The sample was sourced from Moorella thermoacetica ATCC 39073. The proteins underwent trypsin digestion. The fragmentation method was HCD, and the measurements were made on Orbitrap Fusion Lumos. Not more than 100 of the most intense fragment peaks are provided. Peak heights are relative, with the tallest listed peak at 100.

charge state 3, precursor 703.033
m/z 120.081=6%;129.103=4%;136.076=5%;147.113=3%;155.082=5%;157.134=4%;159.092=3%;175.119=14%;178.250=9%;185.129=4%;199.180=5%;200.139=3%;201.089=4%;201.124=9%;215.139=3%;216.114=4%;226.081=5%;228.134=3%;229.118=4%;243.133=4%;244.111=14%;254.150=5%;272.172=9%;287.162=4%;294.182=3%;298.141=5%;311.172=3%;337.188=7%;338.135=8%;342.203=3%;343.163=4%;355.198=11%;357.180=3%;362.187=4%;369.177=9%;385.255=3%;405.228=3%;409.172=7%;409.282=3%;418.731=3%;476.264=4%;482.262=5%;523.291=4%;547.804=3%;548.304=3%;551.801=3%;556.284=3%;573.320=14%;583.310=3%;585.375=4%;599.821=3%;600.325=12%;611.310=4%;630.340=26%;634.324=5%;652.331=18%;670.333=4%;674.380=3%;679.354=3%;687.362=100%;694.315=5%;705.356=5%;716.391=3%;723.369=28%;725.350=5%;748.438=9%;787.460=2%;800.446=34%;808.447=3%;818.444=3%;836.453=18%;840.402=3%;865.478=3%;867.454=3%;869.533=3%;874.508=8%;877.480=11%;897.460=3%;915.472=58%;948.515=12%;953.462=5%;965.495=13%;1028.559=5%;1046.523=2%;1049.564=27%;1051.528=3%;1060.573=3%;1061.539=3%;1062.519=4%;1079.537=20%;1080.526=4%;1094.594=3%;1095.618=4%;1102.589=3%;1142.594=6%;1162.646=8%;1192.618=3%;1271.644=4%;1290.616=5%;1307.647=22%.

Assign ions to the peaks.
175.119 [y1]; 405.228 [y3]; 476.264 [y4]; 573.320 [y5]; 287.162 [y5++]; 630.340 [y6]; 687.362 [y7]; 800.446 [y8]; 915.472 [y9]; 1028.559 [y10]; 1142.594 [y11]; 1271.644 [y12]; 155.082 [b2]; 254.150 [b3]; 355.198 [b4]; 523.291 [b6]; 652.331 [b7]; 723.369 [b8]; 836.453 [b9]; 965.495 [b10]; 1079.537 [b11]; 1192.618 [b12]; 1307.647 [b13]; 670.333 [y7-NH3]; 897.460 [y9-H2O]; 337.188 [b4-H2O]; 634.324 [b7-H2O]; 705.356 [b8-H2O]; 818.444 [b9-H2O]; 1062.519 [b11-NH3]; 1290.616 [b13-NH3]; 157.134 [int. AI-CO]; 185.129 [int. AI]; 200.139 [int. NI-CO]; 201.089 [int. AE]; 201.124 [int. VT]; 215.139 [int. IE-CO]; 228.134 [int. NI]; 229.118 [int. ID]; 243.133 [int. IE]; 298.141 [int. PAE]; 342.203 [int. IDI]; 343.163 [int. NID]; 357.180 [int. IEN]; 369.177 [int. PAEA]; 482.262 [int. PAEAI]

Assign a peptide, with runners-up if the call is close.
* PGVTPAEAIENIDIGGPAMVR: 99%